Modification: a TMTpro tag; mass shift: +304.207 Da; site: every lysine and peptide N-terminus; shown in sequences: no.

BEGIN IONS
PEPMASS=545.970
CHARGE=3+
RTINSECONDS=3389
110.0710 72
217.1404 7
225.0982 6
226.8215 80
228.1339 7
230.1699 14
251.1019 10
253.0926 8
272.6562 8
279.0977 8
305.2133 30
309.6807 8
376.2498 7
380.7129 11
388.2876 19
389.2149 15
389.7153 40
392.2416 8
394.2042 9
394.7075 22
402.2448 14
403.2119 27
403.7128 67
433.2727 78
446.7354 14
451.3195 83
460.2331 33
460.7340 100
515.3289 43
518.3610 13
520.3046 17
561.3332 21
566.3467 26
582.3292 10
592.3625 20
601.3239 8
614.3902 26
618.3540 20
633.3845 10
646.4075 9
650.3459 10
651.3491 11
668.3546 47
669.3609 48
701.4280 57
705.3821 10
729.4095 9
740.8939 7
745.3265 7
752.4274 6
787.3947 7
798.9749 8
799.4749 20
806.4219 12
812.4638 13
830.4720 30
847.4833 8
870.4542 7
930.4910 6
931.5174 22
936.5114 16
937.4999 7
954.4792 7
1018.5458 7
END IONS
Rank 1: QQGSTESVLNLR
Match probability: 0.99
Chemical formula: C62[13C]7H119N19[15N]2O24; Matched intensity: 28%; Neutral mass: 1634.888 Da; Order not fixed by the main ion series: N10-R12
Fragment ions:
mz,ion
433.2727,b1
701.4280,y6
515.3289,y4
305.2133,whole tag
830.4720,y7
614.3902,y5
931.5174,y8
561.3332,b2
618.3540,b3
402.2448,y3
812.4638,y7-H2O
806.4219,b5
705.3821,b4
601.3239,b3-NH3
1018.5458,y9

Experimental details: The protease here was trypsin. Analysis was carried out on Orbitrap Fusion Lumos.